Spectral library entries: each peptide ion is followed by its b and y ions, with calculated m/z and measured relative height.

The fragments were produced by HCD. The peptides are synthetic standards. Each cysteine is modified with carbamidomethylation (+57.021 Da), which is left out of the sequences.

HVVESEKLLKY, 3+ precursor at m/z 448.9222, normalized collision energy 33
(182.081,98) "y1"; (237.135,100) "b2"; (310.176,44) "y2"; (332.723,8) "y5^2+"; (336.203,34) "b3";
(405.211,3) "b7^2+"; (423.260,13) "y3"; (440.761,7) "y7^2+"; (461.753,40) "b8^2+"; (465.246,35) "b4";
(505.282,2) "y8^2+"; (518.295,15) "b9^2+"; (536.344,14) "y4"; (552.278,18) "b5"; (554.816,7) "y9^2+";
(582.343,9) "b10^2+"; (604.350,2) "y10^2+"; (664.439,10) "y5"; (681.320,26) "b6"; (793.482,1) "y6";
(809.415,15) "b7"; (880.514,6) "y7"; (922.499,9) "b8"; (1009.556,6) "y8"; (1035.583,4) "b9"

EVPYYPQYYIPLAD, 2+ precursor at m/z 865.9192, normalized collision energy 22
(134.045,2) "y1"; (205.082,11) "y2"; (229.118,3) "b2"; (318.166,2) "y3"; (415.219,100) "y4";
(489.234,2) "b4"; (528.303,9) "y5"; (652.298,10) "b5"; (691.366,2) "y6"; (854.429,2) "y7";
(877.409,2) "b7"; (1040.472,4) "b8"; (1079.541,13) "y9"; (1203.536,7) "b9"; (1242.604,1) "y10";
(1316.620,30) "b10"; (1526.757,2) "b12"

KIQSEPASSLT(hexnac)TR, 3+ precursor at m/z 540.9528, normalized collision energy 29
(175.119,9) "y1"; (242.186,18) "b2"; (342.190,15) "b6^2+"; (370.245,20) "b3"; (457.277,4) "b4";
(580.294,58) "y3"; (586.320,100) "b5"; (693.378,12) "y4"; (754.409,24) "b7"; (780.410,19) "y5";
(841.441,9) "b8"; (867.442,25) "y6"; (928.473,8) "b9"

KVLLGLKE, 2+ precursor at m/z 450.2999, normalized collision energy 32
(148.060,35) "y1"; (228.171,17) "b2"; (276.155,100) "y2"; (341.255,13) "b3"; (389.239,13) "y3";
(446.261,57) "y4"; (454.339,9) "b4"; (511.360,17) "b5"; (559.345,52) "y5"; (624.444,35) "b6";
(672.429,91) "y6"; (752.539,4) "b7"; (771.497,48) "y7"

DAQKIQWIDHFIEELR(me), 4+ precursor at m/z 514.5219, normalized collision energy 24
(187.071,36) "b2"; (189.135,1) "y1"; (302.219,15) "y2"; (315.130,5) "b3"; (342.687,6) "b6^2+";
(395.880,2) "y9^3+"; (431.261,8) "y3"; (443.225,3) "b4"; (457.907,5) "y10^3+"; (479.261,10) "y7^2+";
(536.775,25) "y8^2+"; (538.288,5) "y12^3+"; (556.309,9) "b5"; (560.304,23) "y4"; (580.986,46) "y13^3+";
(593.317,45) "y9^2+"; (623.672,100) "y14^3+"; (647.351,15) "y15^3+"; (673.388,19) "y5"; (684.367,9) "b6";
(686.356,74) "y10^2+"; (691.846,3) "b11^2+"; (750.386,15) "y11^2+"; (806.928,21) "y12^2+"; (820.456,10) "y6";
(1072.542,2) "y8"

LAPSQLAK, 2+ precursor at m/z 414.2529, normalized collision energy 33
(147.113,20) "y1"; (185.128,28) "b2"; (218.150,15) "y2"; (322.192,100) "y6^2+"; (331.234,19) "y3";
(357.711,2) "y7^2+"; (459.293,13) "y4"; (497.272,17) "b5"; (546.325,78) "y5"; (643.377,80) "y6";
(714.414,11) "y7"

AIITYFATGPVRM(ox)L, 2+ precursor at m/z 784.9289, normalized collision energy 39
(185.128,100) "b2"; (279.137,2) "y2"; (298.213,22) "b3"; (399.260,18) "b4"; (435.238,9) "y3";
(534.307,2) "y4"; (562.324,2) "b5"; (631.360,13) "y5"; (688.381,25) "y6"; (709.392,1) "b6";
(789.429,20) "y7"; (860.466,25) "y8"; (1007.534,18) "y9"; (1170.598,5) "y10"; (1271.645,6) "y11";
(1384.729,2) "y12"

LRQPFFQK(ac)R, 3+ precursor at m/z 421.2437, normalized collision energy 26
(175.119,6) "y1"; (199.629,5) "b3^2+"; (237.145,2) "y3^2+"; (248.156,9) "b4^2+"; (270.192,7) "b2";
(310.679,7) "y4^2+"; (321.690,3) "b5^2+"; (345.224,17) "y2"; (395.224,3) "b6^2+"; (398.251,78) "b3";
(432.740,4) "y6^2+"; (473.283,61) "y3"; (495.304,2) "b4"; (574.820,7) "y8^2+"; (620.352,100) "y4";
(642.372,34) "b5"; (767.420,7) "y5"; (789.441,4) "b6"

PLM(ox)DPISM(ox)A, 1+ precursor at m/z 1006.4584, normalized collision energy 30
(211.144,24) "b2"; (324.122,31) "y3"; (358.180,37) "b3"; (473.206,100) "b4"; (534.259,78) "y5";
(649.286,21) "y6"; (683.343,28) "b6"; (770.375,13) "b7"

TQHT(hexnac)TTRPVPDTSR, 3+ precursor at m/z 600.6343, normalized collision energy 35
(175.119,22) "y1"; (230.114,8) "b2"; (363.199,100) "y3"; (367.172,13) "b3"; (565.302,27) "y10^2+";
(575.278,9) "y5"; (771.400,47) "y7"; (785.895,35) "y12^2+"

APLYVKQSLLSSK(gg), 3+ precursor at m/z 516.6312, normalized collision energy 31
(169.097,89) "b2"; (261.156,100) "y1"; (274.656,5) "y4^2+"; (282.181,36) "b3"; (348.188,82) "y2";
(400.737,5) "b7^2+"; (435.220,81) "y3"; (444.253,9) "b8^2+"; (445.245,24) "b4"; (500.795,13) "b9^2+";
(502.790,7) "y8^2+"; (544.313,41) "b5"; (548.304,37) "y4"; (552.325,9) "y9^2+"; (557.337,9) "b10^2+";
(600.853,8) "b11^2+"; (644.369,6) "b12^2+"; (661.388,5) "y5"; (672.408,12) "b6"; (690.398,15) "y11^2+";
(738.925,8) "y12^2+"; (748.420,9) "y6"; (800.466,7) "b7"; (876.479,4) "y7"; (887.499,17) "b8";
(1000.583,30) "b9"; (1004.573,11) "y8"; (1103.642,6) "y9"; (1113.667,10) "b10"